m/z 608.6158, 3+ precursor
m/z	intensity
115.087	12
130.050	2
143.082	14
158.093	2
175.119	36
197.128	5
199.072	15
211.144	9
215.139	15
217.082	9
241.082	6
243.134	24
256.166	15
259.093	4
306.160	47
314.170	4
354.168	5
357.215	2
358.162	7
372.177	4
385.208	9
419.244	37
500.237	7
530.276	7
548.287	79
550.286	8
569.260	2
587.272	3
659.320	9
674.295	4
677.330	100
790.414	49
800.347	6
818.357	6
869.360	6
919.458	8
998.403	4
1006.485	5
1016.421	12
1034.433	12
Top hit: AALEDSSGSSELQ(+0.98)EIMR, very high
Mods: deamidation on Q13; Theoretical neutral mass: 1822.8255 Da; Error: +0.1 ppm; Bond coverage: 14 of 16; From protein: Epidermal growth factor receptor kinase substrate 8 (EPS8, Q12929); Residues the ladder does not order: G8-S9
Labelled peaks: {"a(2)+": 115.09, "b(2)+": 143.08, "y(1)-NH3+": 158.09, "y(1)+": 175.12, "internal SE-H2O": 199.07, "internal LE-CO": 215.14, "internal SE": 217.08, "internal Q(+0.98)E-H2O": 241.08, "internal LE": 243.13, "b(3)+": 256.17, "internal Q(+0.98)E": 259.09, "y(2)+": 306.16, "internal ALE": 314.17, "internal ELQ(+0.98)-H2O": 354.17, "a(4)+": 357.22, "internal LED": 358.16, "internal ELQ(+0.98)": 372.18, "b(4)+": 385.21, "y(3)+": 419.24, "b(5)+": 500.24, "y(4)-H2O+": 530.28, "y(4)+": 548.29, "b(6)-H2O+": 569.26, "b(6)+": 587.27, "y(5)-H2O+": 659.32, "b(7)+": 674.30, "y(5)+": 677.33, "y(6)+": 790.41, "b(9)-H2O+": 800.35, "b(9)+": 818.36, "y(7)+": 919.46, "y(8)+": 1006.49, "b(11)-H2O+": 1016.42, "b(11)+": 1034.43}

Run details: Species: Homo sapiens. Digest: trypsin. Fragmentation used: HCD.